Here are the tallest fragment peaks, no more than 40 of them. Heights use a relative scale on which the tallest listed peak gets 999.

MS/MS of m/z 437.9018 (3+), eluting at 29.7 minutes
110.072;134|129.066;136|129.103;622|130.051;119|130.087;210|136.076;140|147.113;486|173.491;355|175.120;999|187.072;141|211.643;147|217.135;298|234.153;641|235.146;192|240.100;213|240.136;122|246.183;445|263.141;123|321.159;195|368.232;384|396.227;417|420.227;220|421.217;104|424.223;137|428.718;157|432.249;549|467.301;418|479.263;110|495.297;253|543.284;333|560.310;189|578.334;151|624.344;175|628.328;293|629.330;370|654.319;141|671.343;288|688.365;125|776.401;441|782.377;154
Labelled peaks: 129.103 y1-H2O; 130.087 y1-NH3; 147.113 y1; 246.183 y2; 368.232 a4; 396.227 b4; 432.249 y4; 467.301 a5; 495.297 b5; 543.284 y5-NH3; 560.310 y5; 624.344 b6; 671.343 y6-NH3; 688.365 y6
Likeliest peptide: VKD[Dehydrated]AVEQQGEVK
Estimated confidence: 85%
Alternative assignments: other, 15%
Modified residues: dehydration on D3; Formula: C56H94N16O20; Mass error: +0.4 ppm; Bond coverage: 7 of 11; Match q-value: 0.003; Species: Homo sapiens; Neutral mass: 1310.684 Da; Residues whose order the peaks leave open: V1-A4, G9-E10

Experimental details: Source organism: Homo sapiens. Sample details: material: immortalized podocytes, streptavidin pulldown; treatment: BioID bait Rac1; genotype: nucleotide-free mutant. Digest: trypsin. The measurements were made on Orbitrap Fusion.